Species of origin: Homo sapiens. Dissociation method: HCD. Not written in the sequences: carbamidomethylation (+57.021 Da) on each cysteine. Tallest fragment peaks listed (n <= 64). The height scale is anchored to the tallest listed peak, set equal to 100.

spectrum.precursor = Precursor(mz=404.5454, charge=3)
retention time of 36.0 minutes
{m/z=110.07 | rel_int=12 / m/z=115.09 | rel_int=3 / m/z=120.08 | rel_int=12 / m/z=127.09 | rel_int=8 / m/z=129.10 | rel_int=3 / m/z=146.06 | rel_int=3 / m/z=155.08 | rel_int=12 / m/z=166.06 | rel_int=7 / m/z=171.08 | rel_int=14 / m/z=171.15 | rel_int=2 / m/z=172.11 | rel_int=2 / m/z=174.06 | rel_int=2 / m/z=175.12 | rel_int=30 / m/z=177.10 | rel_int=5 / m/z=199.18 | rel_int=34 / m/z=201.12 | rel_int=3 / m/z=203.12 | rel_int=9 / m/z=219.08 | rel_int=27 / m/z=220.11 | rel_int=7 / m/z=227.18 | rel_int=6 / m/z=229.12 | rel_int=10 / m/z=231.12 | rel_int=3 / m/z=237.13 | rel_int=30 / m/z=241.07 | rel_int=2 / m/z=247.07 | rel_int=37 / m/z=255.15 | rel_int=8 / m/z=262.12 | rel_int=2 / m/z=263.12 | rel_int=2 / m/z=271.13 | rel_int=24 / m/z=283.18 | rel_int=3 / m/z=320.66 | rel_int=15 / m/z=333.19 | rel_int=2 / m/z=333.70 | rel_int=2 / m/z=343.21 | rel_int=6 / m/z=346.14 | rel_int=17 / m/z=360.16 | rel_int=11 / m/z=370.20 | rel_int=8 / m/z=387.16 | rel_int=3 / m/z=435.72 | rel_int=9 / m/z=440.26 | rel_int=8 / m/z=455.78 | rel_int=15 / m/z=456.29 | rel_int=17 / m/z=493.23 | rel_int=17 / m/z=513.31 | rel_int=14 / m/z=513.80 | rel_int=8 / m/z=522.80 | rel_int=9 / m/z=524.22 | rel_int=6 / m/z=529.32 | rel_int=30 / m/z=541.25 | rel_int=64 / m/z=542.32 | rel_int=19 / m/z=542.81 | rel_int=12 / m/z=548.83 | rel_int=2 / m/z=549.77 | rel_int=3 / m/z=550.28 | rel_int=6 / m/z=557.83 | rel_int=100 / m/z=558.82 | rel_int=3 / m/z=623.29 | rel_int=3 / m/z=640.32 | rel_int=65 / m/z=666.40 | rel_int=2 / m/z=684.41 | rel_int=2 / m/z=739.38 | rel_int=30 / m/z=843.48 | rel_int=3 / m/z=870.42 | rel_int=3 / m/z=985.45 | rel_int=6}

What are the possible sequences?
LLDMVVHNDR
Match confidence: 99%
Not ruled out: n/a

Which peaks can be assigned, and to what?
640.32: y_5, 541.25: y_4, 247.07: int(DM), 199.18: a_2, 237.13: int(VH), 739.38: y_6, 175.12: y_1, 219.08: int(DM-CO), 271.13: y_4²⁺, 493.23: y_8²⁺, 346.14: int(DMV), 320.66: y_5²⁺, 110.07: immonium H, 360.16: int(LDM), 229.12: int(LD), 203.12: int(MV-CO), 435.72: y_7²⁺, 370.20: y_6²⁺, 227.18: b_2, 524.22: y_4-NH3, 985.45: y_8, 870.42: y_7, 387.16: y_3-NH3, 549.77: y_9²⁺, 201.12: int(LD-CO), 623.29: y_5-NH3, 231.12: int(MV)

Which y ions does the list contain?
y1, y4, y5, y6, y7, y8 and y9.

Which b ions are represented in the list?
b2.